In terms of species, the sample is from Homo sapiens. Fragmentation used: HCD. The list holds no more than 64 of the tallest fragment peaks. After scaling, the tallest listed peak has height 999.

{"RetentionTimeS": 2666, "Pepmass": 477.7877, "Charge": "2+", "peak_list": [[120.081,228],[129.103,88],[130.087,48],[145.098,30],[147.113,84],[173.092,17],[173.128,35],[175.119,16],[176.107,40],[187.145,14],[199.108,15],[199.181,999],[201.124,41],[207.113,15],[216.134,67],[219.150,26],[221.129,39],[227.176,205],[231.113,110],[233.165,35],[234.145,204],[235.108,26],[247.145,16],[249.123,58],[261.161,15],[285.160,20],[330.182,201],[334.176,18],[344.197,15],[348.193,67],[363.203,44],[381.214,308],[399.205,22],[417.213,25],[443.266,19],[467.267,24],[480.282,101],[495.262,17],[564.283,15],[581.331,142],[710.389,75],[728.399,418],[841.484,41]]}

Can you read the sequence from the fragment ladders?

The precursor ion at m/z 477.7877 carries charge 2+, so its neutral mass is 953.561 Da.

From a start of water plus a proton (19.018), the y ions read from the C-terminal end:
y1 147.113: +128.095 = K
y2 234.145: +87.032 = S
y3 381.214: +147.069 = F
y4 480.282: +99.068 = V
y5 581.331: +101.049 = T
y6 728.399: +147.068 = F
y7 841.484: +113.085 = L/I
Final y -> MH+: 113.08 = L/I

Record: peptide LLFTVFSK, matched; mass 953.559 Da, calculated. The steps do not tell L from I, so the letters chosen there are not shown by the ladders.

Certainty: 99%
Explained peaks:
y1	147.113
y2	234.145
y3	381.214
y4	480.282
y5	581.331
y6	728.399
y7	841.484
b2	227.176
y1-18	129.103
y1-17	130.087
y2-18	216.134
y3-18	363.203
y6-18	710.389
a2	199.181
internal-TV-28	173.128
internal-TV	201.124
internal-FS-28	207.113
internal-VF-28	219.150
internal-FT-28	221.129
internal-FT-18	231.113
internal-LF-28	233.165
internal-FS	235.108
internal-VF	247.145
internal-FT	249.123
internal-LF	261.161
internal-FTV-18	330.182
internal-VFS	334.176
internal-FTV	348.193
internal-FTVF	495.262
Imm-F	120.081